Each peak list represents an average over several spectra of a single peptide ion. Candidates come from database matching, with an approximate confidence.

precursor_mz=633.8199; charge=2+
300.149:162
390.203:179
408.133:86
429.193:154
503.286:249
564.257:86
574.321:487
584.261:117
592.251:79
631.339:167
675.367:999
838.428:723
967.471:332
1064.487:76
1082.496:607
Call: ALDEYTAIQSR
Estimated confidence: 99%
Other candidates: nothing close
Modifications: none
Theoretical neutral mass: 1265.6252 Da
Backbone bonds with an ion: 7 of 10
Stretches of unproven order: A1-L2, Q9-R11
Fragment assignments: {"b3": 300.149, "y3": 390.203, "internal-DEY": 408.133, "b4": 429.193, "y4": 503.286, "a5": 564.257, "y5": 574.321, "b5": 592.251, "y6": 675.367, "y7": 838.428, "y8": 967.471, "y9-H2O": 1064.487, "y9": 1082.496}

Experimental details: The sample was sourced from Zea mays. Spectra were acquired by CID fragmentation.